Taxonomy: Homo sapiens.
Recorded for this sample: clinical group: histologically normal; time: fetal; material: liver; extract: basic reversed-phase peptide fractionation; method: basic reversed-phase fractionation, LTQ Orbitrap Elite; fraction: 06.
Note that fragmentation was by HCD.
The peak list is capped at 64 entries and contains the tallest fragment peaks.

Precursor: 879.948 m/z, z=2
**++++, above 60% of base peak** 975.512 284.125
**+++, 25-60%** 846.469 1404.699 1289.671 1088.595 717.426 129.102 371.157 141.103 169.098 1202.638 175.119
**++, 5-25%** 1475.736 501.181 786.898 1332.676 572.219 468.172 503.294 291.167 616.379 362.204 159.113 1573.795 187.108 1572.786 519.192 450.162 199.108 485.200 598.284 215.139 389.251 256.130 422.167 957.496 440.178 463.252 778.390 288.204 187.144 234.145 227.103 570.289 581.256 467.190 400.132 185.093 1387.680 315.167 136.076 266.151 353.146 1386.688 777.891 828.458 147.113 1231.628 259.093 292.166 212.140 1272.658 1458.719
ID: VSPADSNLEETLNTLR 0.99
Bond coverage: 14 of 15 | Species: Homo sapiens | Observed mass: 1757.881 Da | Order not fixed by the main ion series: V1-S2
Ions assigned: a2 = 159.113, b2-H2O = 169.098, y1 = 175.119, internal SP = 185.093, b2 = 187.108, internal TL-CO = 187.144, internal TL = 215.139, internal SPA = 256.130, internal EE = 259.093, b3-H2O = 266.151, internal PAD = 284.125, y2 = 288.204, internal SNL = 315.167, internal SPAD = 371.157, y3 = 389.251, internal PADSN = 485.200, y4 = 503.294, internal PADSNL = 598.284, y5 = 616.379, y6 = 717.426, y14-H2O 2+ = 777.891, y14-NH3 2+ = 778.390, y14 2+ = 786.898, y7-H2O = 828.458, y7 = 846.469, y8-H2O = 957.496, y8 = 975.512, y9 = 1088.595, y10 = 1202.638, y11 = 1289.671, y12-H2O = 1386.688, y12-NH3 = 1387.680, y12 = 1404.699, y13-NH3 = 1458.719, y13 = 1475.736, y14 = 1572.786, y14 isotope = 1573.795